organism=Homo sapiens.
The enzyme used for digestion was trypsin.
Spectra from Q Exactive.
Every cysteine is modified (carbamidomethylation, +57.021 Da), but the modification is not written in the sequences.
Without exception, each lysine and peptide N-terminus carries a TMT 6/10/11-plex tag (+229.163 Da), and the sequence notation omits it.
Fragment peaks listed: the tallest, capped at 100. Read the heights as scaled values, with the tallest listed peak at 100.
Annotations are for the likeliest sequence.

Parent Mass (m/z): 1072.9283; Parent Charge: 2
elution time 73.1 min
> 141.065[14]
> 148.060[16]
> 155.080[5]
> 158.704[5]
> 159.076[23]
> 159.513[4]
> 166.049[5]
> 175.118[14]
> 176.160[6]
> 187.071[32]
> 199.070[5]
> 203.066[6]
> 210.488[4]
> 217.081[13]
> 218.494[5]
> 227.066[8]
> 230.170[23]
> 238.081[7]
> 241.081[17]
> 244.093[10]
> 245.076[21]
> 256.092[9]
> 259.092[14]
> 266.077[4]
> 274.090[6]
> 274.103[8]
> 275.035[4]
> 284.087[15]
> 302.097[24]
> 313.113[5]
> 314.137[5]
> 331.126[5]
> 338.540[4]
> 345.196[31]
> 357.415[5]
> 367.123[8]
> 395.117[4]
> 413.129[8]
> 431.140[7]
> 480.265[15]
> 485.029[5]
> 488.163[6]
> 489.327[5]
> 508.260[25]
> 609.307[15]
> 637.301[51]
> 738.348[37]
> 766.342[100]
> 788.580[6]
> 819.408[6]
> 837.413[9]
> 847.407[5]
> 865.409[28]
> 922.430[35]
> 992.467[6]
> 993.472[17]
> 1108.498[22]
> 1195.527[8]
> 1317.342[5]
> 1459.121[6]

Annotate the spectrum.
b(4) = 766.342 | b(3) = 637.301 | a(4) = 738.348 | b(6) = 922.430 | internal-AD = 187.071 | b(1) = 345.196 | b(5) = 865.409 | b(2) = 508.260 | internal-DGE = 302.097 | whole tag = 230.170 | internal-SA = 159.076 | b(8) = 1108.498 | internal-ED = 245.076 | b(7) = 993.472 | y(1) = 148.060 | a(2) = 480.265 | internal-DGE-H2O = 284.087 | a(3) = 609.307 | internal-SA-H2O = 141.065 | y(2)-H2O = 259.092 | internal-ED-CO = 217.081 | internal-GAD = 244.093 | internal-ADS-H2O = 256.092 | a(5) = 837.413 | internal-ED-H2O = 227.066 | internal-ADS = 274.103 | b(9) = 1195.527 | internal-GEDE = 431.140 | internal-DS = 203.066 | b(5)-H2O = 847.407 | internal-GADS = 331.126

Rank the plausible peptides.
DYEEVGADSADGEDEGEE
Confidence: confident

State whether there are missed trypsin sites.
Missed cleavages: none.

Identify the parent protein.
Tubulin alpha-1C chain (TUBA1C, Q9BQE3), residues 431 to 448.

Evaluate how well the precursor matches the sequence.
Compared with the calculated m/z (1072.9269), the error amounts to +1.3 ppm.

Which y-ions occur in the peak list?
y1.